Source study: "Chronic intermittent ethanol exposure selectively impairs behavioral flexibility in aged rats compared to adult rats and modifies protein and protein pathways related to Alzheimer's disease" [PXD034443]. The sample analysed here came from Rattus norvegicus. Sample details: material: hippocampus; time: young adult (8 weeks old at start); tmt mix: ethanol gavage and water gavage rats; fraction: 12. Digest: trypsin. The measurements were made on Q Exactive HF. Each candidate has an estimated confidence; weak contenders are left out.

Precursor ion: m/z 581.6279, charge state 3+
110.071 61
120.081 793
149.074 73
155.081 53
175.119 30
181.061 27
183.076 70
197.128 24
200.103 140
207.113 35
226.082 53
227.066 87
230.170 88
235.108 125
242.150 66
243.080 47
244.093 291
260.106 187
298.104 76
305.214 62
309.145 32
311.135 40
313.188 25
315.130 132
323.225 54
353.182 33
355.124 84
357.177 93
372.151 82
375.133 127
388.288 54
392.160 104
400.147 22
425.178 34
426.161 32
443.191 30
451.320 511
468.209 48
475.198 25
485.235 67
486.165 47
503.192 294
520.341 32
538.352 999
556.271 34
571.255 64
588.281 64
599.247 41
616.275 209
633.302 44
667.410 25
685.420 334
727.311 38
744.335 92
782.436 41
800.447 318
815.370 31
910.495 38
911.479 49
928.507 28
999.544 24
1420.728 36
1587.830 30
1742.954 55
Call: MQDQLQAQDFSK(tmtpro)
How sure: near certain
Modified residues: a TMTpro tag on K12
Molecular formula: C68[13C]7H120N18[15N]2O25S
Calculated monoisotopic mass: 1741.8630 Da
Mass error: -0.6 ppm
Share of listed intensity explained: 79%
Bond coverage: 10 of 11
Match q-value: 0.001
From protein: EH domain-containing protein 3 (Ehd3, Q8R491)
Species: Rattus norvegicus
Neutral mass: 1741.862 Da
Stretches of unproven order: M1-Q2
Matched peaks: 538.352 y2, 120.081 immonium F, 451.320 y1, 685.420 y3, 800.447 y4, 503.192 b4, 244.093 int QD, 616.275 b5, 260.106 b2, 200.103 int QA, 315.130 int AQD, 375.133 b3, 235.108 int FS, 357.177 int DQL, 744.335 b6, 372.151 int QDQ, 485.235 int QDQL, 242.150 int QL, 588.281 a5, 305.214 whole tag, 911.479 y5-NH3, 486.165 b4-NH3, 243.080 b2-NH3, 599.247 b5-NH3, 782.436 y4-H2O, 910.495 y5-H2O, 727.311 b6-NH3, 207.113 int FS-CO, 520.341 y2-H2O, 815.370 b7, 443.191 int QAQD, 928.507 y5, 313.188 int LQA, 667.410 y3-H2O, 475.198 a4, 999.544 y6